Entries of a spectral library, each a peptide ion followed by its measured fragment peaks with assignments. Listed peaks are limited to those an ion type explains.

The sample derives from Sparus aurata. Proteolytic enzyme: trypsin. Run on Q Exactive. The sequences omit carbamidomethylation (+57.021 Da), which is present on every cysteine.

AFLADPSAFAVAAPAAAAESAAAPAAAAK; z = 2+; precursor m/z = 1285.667
191.117 <7> <a2>; 332.195 <13> <b3>; 382.208 <11> <PAAAA internal>; 474.235 <16> <PSAFA internal>; 518.262 <8> <b5>;
528.313 <55> <y6>; 573.303 <14> <PSAFAV internal>; 599.348 <18> <y7>; 670.387 <14> <y8>; 702.343 <11> <b7>;
773.382 <10> <b8>; 828.455 <15> <y10>; 920.454 <11> <b9>; 939.479 <8> <y11-H2O>; 991.486 <16> <b10>;
1028.530 <8> <y12>; 1090.558 <8> <b11>; 1161.587 <10> <b12>; 1338.703 <100> <y16>; 1409.738 <19> <y17>;
1480.773 <47> <y18>; 1579.841 <15> <y19>; 1650.875 <15> <y20>; 1651.877 <19> <y20 13C>; 2053.065 <11> <y24>
How sure: secure, 99%